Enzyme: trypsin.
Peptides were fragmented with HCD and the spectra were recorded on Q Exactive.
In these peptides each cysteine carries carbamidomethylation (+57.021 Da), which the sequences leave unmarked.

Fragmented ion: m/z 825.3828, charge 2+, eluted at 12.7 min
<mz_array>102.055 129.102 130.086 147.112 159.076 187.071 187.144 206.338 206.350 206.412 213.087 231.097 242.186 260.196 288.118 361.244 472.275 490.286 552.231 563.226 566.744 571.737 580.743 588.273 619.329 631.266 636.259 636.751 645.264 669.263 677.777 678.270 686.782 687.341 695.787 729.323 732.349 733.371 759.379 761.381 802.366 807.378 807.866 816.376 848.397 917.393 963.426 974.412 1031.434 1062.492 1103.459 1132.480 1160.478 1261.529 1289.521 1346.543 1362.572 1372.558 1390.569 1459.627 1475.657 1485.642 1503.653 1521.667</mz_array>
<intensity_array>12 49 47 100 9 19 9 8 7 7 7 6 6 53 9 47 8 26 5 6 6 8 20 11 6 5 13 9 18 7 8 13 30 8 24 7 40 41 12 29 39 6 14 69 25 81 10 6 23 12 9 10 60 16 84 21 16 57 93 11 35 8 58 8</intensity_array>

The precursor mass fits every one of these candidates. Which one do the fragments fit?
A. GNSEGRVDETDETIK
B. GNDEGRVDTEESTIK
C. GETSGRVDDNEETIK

Candidate C: GETSGRVDDNEETIK. For the b and y ions, the match counts are 11 for A, 8 for B and 24 for C.

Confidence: confident
Peak identities: imm(E) at 102.055; y1-H2O at 129.102; y1-NH3 at 130.086; y1 at 147.112; a2 at 159.076; b2 at 187.071; ET-H2O internal at 213.087; ET internal at 231.097; y2-H2O at 242.186; y2 at 260.196; b3 at 288.118; y3 at 361.244; y4-H2O at 472.275; y4 at 490.286; b11-H2O^2 at 571.737; b11^2 at 580.743; b6 at 588.273; y5 at 619.329; b12-H2O^2 at 636.259; b12-NH3^2 at 636.751; b12^2 at 645.264; b13-H2O^2 at 686.782; b7 at 687.341; b13^2 at 695.787; y13^2 at 732.349; y6 at 733.371; b8 at 802.366; p-H2O^2 at 816.376; y7 at 848.397; b9 at 917.393; y8 at 963.426; b10 at 1031.434; y9 at 1062.492; a11 at 1132.480; b11 at 1160.478; a12 at 1261.529; b12 at 1289.521; a13 at 1362.572; b13-H2O at 1372.558; b13 at 1390.569; a14 at 1475.657; b14-H2O at 1485.642; b14 at 1503.653